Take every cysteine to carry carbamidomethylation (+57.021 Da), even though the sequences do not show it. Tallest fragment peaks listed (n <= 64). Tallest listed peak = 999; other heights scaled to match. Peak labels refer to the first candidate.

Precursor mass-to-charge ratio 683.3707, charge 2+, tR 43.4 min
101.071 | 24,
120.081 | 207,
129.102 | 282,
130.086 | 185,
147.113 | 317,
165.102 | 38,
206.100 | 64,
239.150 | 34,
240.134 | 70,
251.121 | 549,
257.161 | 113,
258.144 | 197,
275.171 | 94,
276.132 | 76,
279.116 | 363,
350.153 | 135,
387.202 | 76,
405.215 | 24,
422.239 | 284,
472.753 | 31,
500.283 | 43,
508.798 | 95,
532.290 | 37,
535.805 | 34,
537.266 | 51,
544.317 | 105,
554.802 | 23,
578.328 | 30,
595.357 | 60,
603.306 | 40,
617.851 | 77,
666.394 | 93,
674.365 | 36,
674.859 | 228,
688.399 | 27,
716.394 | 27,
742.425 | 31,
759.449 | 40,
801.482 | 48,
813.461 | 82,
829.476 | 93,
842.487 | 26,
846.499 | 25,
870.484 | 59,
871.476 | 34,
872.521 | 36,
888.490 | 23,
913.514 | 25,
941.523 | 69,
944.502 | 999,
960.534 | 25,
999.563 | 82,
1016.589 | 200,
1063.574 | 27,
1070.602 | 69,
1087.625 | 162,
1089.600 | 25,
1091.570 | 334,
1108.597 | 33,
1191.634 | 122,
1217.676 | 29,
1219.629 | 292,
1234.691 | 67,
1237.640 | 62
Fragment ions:
101.071  imm. Q
120.081  imm. F
129.102  y1-H2O
130.086  y1-NH3
147.113  y1
251.121  a2
257.161  y2-H2O
258.144  y2-NH3
275.171  y2
276.132  int FQ
279.116  b2
350.153  b3
405.215  y3-NH3
422.239  y3
472.753  b8^2
500.283  y8-NH3^2
508.798  y8^2
535.805  y9-NH3^2
537.266  y4
544.317  y9^2
595.357  int PRLLD
603.306  b5
617.851  y10^2
674.365  precursor-H2O^2
674.859  precursor-NH3^2
688.399  a6
716.394  b6
742.425  int PRLLDF
801.482  a7
829.476  b7
944.502  b8
999.563  y8-NH3
1016.589  y8
1063.574  a9
1070.602  y9-NH3
1087.625  y9
1091.570  b9
1191.634  a10
1217.676  y10-NH3
1219.629  b10
1234.691  y10
Leading candidate: MFAPRLLDFQK (prob. 99%)
PTMs: none; Precursor mass error: -0.5 ppm; Measured neutral mass: 1364.727 Da

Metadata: The sample: run type: standard. The method of fragmentation was HCD. The sample consists of synthetic peptides.